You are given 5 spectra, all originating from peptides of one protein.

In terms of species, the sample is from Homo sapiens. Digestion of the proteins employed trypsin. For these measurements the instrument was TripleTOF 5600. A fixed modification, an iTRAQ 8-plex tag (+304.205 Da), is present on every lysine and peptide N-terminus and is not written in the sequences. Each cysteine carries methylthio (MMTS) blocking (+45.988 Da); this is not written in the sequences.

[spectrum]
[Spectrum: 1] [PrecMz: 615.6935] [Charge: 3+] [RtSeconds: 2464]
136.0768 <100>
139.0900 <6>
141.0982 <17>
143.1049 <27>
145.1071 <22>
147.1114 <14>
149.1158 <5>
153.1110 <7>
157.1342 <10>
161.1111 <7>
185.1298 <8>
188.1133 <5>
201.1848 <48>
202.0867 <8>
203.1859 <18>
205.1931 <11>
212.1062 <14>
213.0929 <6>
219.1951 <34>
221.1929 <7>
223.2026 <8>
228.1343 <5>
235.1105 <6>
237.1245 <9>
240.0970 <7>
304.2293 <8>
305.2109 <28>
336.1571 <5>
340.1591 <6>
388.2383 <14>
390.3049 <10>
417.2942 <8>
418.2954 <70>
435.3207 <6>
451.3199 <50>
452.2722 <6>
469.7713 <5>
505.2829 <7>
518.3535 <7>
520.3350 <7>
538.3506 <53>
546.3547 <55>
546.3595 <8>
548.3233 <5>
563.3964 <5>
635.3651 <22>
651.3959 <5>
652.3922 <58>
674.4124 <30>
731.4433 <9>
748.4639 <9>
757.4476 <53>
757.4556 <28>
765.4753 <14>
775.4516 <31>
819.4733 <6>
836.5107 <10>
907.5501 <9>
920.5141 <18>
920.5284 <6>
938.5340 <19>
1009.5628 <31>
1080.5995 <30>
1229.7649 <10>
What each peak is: 451.3199 is y1 +K | 538.3506 is y2 +S | 652.3922 is y3 +N | 765.4753 is y4 +L | 836.5107 is y5 +A | 907.5501 is y6 +A | 418.2954 is b1 +L | 546.3547 is b2 +Q | 674.4124 is b3 +Q | 775.4516 is b4 +T | 938.5340 is b5 +Y | 1009.5628 is b6 +A | 1080.5995 is b7 +A | 520.3350 is y2-H2O | 635.3651 is y3-NH3 | 757.4476 is b4-H2O | 920.5141 is b5-H2O | 390.3049 is a1 | 518.3535 is a2 | 157.1342 is AL-CO internal | 185.1298 is AL internal | 228.1343 is LN internal | 336.1571 is TYA internal | 136.0768 is Imm-Y | 305.2109 is cleaved tag
Peptide matches:
* LQQTYAALNSK (almost certain, 99%)

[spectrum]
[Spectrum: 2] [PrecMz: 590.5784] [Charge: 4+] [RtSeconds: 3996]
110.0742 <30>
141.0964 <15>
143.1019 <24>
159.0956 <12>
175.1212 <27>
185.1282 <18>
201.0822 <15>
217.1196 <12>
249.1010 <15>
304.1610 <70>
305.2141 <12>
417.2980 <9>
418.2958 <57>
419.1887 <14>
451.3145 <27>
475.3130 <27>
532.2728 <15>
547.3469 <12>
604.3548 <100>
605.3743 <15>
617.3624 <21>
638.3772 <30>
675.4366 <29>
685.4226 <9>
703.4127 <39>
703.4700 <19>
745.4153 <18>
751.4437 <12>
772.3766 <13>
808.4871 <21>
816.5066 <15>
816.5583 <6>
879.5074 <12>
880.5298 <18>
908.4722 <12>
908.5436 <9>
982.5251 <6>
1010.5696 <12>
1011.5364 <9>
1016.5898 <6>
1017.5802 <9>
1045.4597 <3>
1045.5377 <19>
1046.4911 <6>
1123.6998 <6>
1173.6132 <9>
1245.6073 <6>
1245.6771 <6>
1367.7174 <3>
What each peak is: 175.1212 is y1 +R | 617.3624 is y5 | 745.4153 is y6 +Q | 908.4722 is y7 +Y | 1045.5377 is y8 +H | 1173.6132 is y9 +Q | 418.2958 is b1 +L | 547.3469 is b2 +E | 604.3548 is b3 +G | 816.5066 is b5 +VL | 1016.5898 is b7 +AE | 685.4226 is b4-H2O | 110.0742 is Imm-H | 305.2141 is cleaved tag
Peptide matches:
* LEGVLAEVAQHYQDTLIR (almost certain, 99%)

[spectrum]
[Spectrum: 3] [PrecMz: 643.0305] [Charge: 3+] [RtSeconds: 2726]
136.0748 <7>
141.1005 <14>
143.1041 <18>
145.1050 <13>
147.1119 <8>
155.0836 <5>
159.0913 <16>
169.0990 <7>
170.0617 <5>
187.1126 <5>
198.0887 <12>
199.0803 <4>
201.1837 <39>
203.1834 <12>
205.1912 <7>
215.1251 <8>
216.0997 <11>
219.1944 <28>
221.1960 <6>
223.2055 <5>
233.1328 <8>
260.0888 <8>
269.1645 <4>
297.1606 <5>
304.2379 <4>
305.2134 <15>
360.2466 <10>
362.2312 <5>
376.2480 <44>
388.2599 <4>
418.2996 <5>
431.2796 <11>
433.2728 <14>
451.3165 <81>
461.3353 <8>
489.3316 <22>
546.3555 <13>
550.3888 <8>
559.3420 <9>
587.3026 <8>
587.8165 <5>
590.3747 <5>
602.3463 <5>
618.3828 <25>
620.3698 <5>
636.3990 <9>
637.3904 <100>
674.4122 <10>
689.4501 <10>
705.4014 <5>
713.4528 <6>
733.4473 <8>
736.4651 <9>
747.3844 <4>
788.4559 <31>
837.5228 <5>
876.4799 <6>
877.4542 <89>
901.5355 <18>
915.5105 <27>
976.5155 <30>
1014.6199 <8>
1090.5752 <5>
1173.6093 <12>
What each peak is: 451.3165 is y1 +K | 637.3904 is y2 +W | 736.4651 is y3 +V | 837.5228 is y4 +T | 376.2480 is b1 +A | 489.3316 is b2 +L | 618.3828 is b3 +E | 705.4014 is b4 +S | 877.4542 is b6 +GD | 976.5155 is b7 +V | 1090.5752 is b8 +N | 620.3698 is y2-NH3 | 1173.6093 is b9-H2O | 461.3353 is a2 | 590.3747 is a3 | 260.0888 is SGD internal | 159.0913 is Imm-W | 305.2134 is cleaved tag
Peptide matches:
* ALESGDVNTVWK (almost certain, 99%)

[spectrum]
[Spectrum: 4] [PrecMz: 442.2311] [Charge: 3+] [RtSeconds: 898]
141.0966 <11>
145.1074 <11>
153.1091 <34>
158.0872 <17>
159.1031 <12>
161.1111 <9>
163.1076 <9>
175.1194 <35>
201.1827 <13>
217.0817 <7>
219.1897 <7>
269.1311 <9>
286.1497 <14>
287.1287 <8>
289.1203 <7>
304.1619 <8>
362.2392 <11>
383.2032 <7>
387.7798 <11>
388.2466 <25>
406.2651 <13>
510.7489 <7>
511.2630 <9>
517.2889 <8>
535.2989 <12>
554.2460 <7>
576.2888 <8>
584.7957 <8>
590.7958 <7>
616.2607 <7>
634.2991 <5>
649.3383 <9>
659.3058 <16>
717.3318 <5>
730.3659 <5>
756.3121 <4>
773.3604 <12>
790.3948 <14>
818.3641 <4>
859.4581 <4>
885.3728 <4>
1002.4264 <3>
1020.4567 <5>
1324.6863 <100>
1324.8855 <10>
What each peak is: 175.1194 is y1 +R | 304.1619 is y2 +E | 790.3948 is y6 | 406.2651 is b1 +T | 535.2989 is b2 +E | 649.3383 is b3 +N | 511.2630 is b6 2+ +SER | 286.1497 is y2-H2O | 659.3058 is y5-NH3 | 773.3604 is y6-NH3 | 517.2889 is b2-H2O | 1324.6863 is parent
Peptide matches:
* TENSERER (almost certain, 98%)

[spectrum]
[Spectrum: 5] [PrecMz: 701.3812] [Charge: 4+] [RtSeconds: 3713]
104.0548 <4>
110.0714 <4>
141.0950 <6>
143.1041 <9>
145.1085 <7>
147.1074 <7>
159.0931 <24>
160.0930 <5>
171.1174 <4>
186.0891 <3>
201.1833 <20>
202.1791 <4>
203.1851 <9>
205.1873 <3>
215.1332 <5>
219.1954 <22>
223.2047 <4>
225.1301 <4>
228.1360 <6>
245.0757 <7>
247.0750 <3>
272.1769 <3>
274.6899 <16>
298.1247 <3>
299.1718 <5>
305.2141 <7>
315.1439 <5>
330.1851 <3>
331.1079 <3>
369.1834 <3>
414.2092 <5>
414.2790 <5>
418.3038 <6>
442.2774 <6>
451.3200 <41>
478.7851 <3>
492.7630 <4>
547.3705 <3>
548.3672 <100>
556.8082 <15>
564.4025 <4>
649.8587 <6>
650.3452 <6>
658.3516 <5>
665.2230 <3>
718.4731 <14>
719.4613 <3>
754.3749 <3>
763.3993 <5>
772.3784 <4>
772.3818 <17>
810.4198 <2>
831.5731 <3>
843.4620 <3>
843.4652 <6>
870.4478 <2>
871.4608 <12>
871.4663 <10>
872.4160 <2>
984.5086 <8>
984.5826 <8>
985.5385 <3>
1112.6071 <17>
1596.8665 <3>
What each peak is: 451.3200 is y1 +K | 548.3672 is y2 +P | 274.6899 is y2 2+ | 718.4731 is y4 +GL | 831.5731 is y5 +I | 442.2774 is b1 +H | 658.3516 is b3 +TD | 772.3818 is b4 +N | 871.4608 is b5 +V | 1112.6071 is b7 +IQ | 556.8082 is b7 2+ | 763.3993 is b10 2+ +WLN | 1596.8665 is b11 +A | 754.3749 is b4-H2O | 414.2790 is a1 | 843.4652 is a5 | 186.0891 is NA internal | 228.1360 is LN internal | 245.0757 is DE internal | 247.0750 is MD internal | 299.1718 is LNA internal | 315.1439 is QW internal | 104.0548 is Imm-M | 110.0714 is Imm-H | 159.0931 is Imm-W | 305.2141 is cleaved tag
Peptide matches:
* HTDNVIQWLNAMDEIGLPK (almost certain, 99%)

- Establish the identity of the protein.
  Ras GTPase-activating-like protein IQGAP1 (IQGAP1, P46940).